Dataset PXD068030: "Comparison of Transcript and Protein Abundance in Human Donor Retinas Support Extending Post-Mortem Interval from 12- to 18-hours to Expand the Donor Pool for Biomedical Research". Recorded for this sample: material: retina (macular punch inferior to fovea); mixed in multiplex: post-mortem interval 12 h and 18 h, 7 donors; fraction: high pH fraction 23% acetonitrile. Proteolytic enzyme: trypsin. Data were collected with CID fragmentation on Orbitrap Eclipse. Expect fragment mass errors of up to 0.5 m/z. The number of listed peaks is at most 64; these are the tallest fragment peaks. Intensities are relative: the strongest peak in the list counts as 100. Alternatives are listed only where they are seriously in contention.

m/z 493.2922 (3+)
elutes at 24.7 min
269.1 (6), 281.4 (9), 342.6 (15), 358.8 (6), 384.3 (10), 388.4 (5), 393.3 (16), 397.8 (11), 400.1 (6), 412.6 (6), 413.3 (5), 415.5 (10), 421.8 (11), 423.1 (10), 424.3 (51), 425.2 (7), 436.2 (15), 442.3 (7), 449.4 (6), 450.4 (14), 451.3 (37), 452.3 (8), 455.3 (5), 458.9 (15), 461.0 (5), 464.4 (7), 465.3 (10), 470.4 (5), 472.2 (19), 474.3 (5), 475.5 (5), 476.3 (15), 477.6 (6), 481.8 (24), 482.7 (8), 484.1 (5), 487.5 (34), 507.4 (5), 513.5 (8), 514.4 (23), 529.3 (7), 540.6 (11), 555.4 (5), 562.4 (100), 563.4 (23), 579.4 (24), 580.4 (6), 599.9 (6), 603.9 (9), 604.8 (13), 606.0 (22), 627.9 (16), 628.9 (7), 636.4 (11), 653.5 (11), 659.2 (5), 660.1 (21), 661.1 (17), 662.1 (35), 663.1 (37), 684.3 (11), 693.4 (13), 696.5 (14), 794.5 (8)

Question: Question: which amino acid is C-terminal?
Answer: K, lysine.

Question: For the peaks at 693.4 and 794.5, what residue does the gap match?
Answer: The two peaks differ by 101.1; this matches threonine (T), residue mass 101.0.

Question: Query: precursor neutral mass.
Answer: 1476.855 Da; that is (m/z − 1.00728) times 3.

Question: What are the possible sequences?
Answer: [TMTpro]-HLETGGQK[TMTpro] - 99%

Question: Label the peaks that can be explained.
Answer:
451.3,y1
579.4,y2
636.4,y3
693.4,y4
794.5,y5
397.8,y5++
442.3,b1
555.4,b2
684.3,b3
393.3,b4++
421.8,b5++
450.4,b6++
514.4,b7++
384.3,b4-H2O++
487.5,precursor-H2O+++
452.3,y1 13C
580.4,y2 13C

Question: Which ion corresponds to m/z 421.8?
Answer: m/z 421.8 is identified as b5++, representing the first 5 residues (HLETG), charge 2+.

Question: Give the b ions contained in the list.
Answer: b1, b2, b3, b4, b5, b6 and b7.

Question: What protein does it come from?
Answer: Golgi-specific brefeldin A-resistance guanine nucleotide exchange factor 1 (GBF1, Q92538), residues 1523 to 1530.

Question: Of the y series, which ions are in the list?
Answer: y1, y2, y3, y4 and y5.